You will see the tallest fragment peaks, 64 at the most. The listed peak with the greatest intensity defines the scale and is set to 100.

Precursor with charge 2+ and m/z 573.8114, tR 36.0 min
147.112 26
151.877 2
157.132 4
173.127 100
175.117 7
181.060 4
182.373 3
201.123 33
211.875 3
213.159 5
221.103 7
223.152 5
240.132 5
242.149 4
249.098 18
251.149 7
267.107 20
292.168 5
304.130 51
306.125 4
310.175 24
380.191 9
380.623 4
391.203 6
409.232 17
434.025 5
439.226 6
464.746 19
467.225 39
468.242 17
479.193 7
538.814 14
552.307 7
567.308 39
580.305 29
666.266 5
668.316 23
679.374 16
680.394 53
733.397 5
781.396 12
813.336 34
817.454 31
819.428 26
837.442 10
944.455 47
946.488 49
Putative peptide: SIEHIVSAYK (confidence 99%)
Modified residues: none | Formula: C52H83N13O16 | Mass error: +0.2 ppm | Intensity explained: 69% | Bond coverage: 7 of 9 | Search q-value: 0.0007 | From protein: Alpha,alpha-trehalose-phosphate synthase [UDP-forming] 5 (TPS5, O23617) | Protein's organism: Arabidopsis thaliana | Neutral mass: 1145.608 Da
Ions assigned: 173.127 a2, 680.394 y6, 946.488 y8, 467.225 b4, 567.308 y5, 201.123 b2, 817.454 y7, 580.305 b5, 147.112 y1, 819.428 b8-H2O, 310.175 y2, 267.107 int EH, 464.746 y8-H2O 2+, 249.098 int EH-H2O, 409.232 y7 2+, 468.242 y4, 679.374 b6, 837.442 b8, 380.191 int IEH, 251.149 int HI, 439.226 a4, 213.159 int IV, 223.152 int HI-CO

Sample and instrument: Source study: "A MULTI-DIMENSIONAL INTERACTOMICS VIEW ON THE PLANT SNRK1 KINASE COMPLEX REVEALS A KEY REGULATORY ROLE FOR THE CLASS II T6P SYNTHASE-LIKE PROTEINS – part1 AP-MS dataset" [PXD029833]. The origin of the sample is Arabidopsis thaliana. GSrhino tag affinity purification on IgG magnetic beads from total protein extracts (some with DSP cross-linking or digitonin, or TAP), on-bead or in-solution Trypsin/Lys-C digestion, label-free LC-MS/MS on LTQ Orbitrap Velos or Q Exactive. Protein cleavage by trypsin.